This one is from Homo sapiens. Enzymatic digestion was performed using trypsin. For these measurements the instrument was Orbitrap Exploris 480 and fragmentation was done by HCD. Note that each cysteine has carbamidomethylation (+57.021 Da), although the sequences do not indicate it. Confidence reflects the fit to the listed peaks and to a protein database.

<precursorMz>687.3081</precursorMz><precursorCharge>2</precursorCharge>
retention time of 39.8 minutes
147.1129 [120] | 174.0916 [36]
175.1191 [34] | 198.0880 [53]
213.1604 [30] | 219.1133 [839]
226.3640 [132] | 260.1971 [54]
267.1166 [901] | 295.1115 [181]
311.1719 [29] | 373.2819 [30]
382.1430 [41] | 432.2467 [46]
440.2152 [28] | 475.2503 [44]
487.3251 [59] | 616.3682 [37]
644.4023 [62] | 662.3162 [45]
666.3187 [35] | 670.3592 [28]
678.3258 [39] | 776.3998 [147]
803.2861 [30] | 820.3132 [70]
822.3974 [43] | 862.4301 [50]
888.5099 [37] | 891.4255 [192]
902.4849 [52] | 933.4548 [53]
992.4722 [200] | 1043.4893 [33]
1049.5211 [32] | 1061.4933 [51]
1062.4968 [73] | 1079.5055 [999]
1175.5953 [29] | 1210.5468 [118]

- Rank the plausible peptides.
  YMSTDCENLLK
Certainty: 0.99

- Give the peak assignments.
  y9 (1079.5055), a2 (267.1166), y8 (992.4722), y7 (891.4255), b2 (295.1115), y6 (776.3998), y1 (147.1129), y10 (1210.5468), y4 (487.3251), y2 (260.1971), y9-H2O (1061.4933), b3 (382.1430), y5 (616.3682), y3 (373.2819)

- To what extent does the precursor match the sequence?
  Compared with the calculated m/z (687.3074), the error amounts to +1.0 ppm.